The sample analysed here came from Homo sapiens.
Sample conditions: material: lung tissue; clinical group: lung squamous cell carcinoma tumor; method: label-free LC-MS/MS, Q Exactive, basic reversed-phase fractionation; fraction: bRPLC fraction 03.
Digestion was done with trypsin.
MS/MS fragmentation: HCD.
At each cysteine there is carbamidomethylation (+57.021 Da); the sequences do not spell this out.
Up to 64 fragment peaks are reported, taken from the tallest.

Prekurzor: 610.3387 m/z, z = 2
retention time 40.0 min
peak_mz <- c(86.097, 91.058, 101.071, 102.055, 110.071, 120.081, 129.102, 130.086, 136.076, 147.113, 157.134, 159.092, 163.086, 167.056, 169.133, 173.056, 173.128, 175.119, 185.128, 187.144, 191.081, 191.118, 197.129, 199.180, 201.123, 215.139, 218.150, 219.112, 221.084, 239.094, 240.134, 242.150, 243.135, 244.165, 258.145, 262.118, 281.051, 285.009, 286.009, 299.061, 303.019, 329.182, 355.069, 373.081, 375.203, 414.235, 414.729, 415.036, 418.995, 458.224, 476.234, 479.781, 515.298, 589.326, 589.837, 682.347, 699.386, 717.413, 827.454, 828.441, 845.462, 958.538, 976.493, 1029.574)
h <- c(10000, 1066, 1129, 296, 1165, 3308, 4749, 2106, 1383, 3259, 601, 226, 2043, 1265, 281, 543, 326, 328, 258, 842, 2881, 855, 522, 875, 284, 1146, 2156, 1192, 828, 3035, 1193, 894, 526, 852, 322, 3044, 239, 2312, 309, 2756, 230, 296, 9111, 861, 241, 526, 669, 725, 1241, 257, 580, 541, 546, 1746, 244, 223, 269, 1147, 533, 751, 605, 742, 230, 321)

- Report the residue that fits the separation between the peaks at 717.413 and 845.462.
  It works out to 128.049, which fits glutamine (Q) (residue mass 128.059).

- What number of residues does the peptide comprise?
  It has 10 residues.

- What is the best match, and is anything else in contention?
  (carb)-FALQKLEEAK, 99%

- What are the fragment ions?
  147.113	y1
218.150	y2
476.234	y4
717.413	y6
845.462	y7
479.781	y8 2+
515.298	y9 2+
191.081	b1
262.118	b2
375.203	b3
129.102	y1-H2O
130.086	y1-NH3
201.123	y2-NH3
329.182	y3-H2O
458.224	y4-H2O
827.454	y7-H2O
828.441	y7-NH3
414.235	y7-H2O 2+
414.729	y7-NH3 2+
163.086	a1
157.134	int(AL-CO)
185.128	int(AL)
215.139	int(LE-CO)
242.150	int(LQ)
243.135	int(LE)
86.097	Imm-L/I
101.071	Imm-Q
102.055	Imm-E
120.081	Imm-F

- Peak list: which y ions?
  y1, y2, y4, y6, y7, y8 and y9.

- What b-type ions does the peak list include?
  b1, b2 and b3.

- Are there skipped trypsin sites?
  1 in total, after K5.

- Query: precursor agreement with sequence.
  The calculated m/z equals 610.3377; accordingly, the error equals +1.6 ppm.